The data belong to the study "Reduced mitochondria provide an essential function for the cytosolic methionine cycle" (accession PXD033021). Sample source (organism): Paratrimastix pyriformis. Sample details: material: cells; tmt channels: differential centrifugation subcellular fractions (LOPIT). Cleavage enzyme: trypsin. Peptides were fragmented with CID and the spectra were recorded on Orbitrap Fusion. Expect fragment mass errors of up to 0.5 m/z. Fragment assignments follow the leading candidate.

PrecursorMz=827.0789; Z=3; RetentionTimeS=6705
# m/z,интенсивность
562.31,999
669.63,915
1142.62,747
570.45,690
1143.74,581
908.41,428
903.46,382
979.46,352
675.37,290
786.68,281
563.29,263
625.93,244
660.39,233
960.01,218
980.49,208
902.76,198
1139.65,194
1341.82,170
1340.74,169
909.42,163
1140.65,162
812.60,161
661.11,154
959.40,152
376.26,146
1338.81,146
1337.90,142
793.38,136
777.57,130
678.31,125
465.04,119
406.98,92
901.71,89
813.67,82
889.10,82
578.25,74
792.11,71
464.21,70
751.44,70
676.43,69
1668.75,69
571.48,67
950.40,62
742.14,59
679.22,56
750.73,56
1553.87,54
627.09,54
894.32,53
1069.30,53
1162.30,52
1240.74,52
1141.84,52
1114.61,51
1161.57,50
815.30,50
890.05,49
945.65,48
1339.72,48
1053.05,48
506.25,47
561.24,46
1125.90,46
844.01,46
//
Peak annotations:
m/z 376.26: y1
m/z 406.98: y4++
m/z 464.21: y5++
m/z 506.25: b2
m/z 562.31: y2
m/z 570.45: y7++
m/z 660.39: b4-H2O or y9-H2O++
m/z 669.63: y9++
m/z 675.37: y3
m/z 676.43: y3 iso1
m/z 678.31: b4
m/z 679.22: b4 iso1
m/z 786.68: y11++
m/z 793.38: b5
m/z 812.60: y4
m/z 813.67: y4 iso1
m/z 844.01: y12++
m/z 901.71: y13++
m/z 902.76: b14++
m/z 908.41: b6
m/z 909.42: b6 iso1
m/z 959.40: b15++ or y14++
m/z 979.46: b7
m/z 980.49: b7 iso1
m/z 1139.65: y7
m/z 1140.65: y7 iso1
m/z 1142.62: b8
m/z 1143.74: b8 iso1
m/z 1240.74: y8
m/z 1340.74: b10
m/z 1341.82: b10 iso1
m/z 1553.87: y11-H2O
m/z 1668.75: y12-H2O
Best match: [+229.1629]-LYGDDDAYPTPDDHIWK[+229.1629]
ID confidence: firm
Elemental formula: C108[13C]8H165N23[15N]2O35
Precursor mass error: +1.6 ppm
Bond coverage: 13 of 16
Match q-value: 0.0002
Protein match: EGF-like domain-containing protein (PAPYR_5067, A0ABQ8UM10)
Measured neutral mass: 2478.215 Da